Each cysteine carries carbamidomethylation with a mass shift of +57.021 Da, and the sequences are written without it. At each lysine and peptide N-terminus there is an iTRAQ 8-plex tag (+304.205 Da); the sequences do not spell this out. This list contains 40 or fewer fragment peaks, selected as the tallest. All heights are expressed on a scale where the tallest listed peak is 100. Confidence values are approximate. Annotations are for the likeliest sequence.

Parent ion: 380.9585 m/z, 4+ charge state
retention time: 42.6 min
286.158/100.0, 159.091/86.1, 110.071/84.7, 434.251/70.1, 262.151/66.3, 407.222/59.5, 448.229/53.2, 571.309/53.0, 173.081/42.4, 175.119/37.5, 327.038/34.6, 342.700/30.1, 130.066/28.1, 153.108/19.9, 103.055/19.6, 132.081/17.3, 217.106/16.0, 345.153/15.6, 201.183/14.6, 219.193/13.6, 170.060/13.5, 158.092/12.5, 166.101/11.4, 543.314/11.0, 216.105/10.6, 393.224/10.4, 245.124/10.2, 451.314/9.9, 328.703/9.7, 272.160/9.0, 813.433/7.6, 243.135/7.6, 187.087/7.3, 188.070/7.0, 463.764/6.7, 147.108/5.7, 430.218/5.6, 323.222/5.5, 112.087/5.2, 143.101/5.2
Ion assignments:
mz,ion
110.07,imm. H
112.09,imm. R-17
158.09,y1-17
159.09,imm. W
175.12,y1
216.11,y3-17^2+
243.14,internal-LE
245.12,y2-17
262.15,y2
286.16,b2^2+
342.70,b3^2+
407.22,b4^2+
430.22,y3-18
434.25,b1
448.23,y3
463.76,b5^2+
543.31,a2
571.31,b2
813.43,b4
Best match: EHLELFWSR
Estimated confidence: 99%
Calculated monoisotopic mass: 1519.8090 Da
Precursor error: -2.7 ppm
Intensity explained: 69%
Backbone bonds with an ion: 8 of 8
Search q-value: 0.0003
Observed mass: 1519.805 Da

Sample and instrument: The digest was prepared with trypsin. Instrument used: Q Exactive.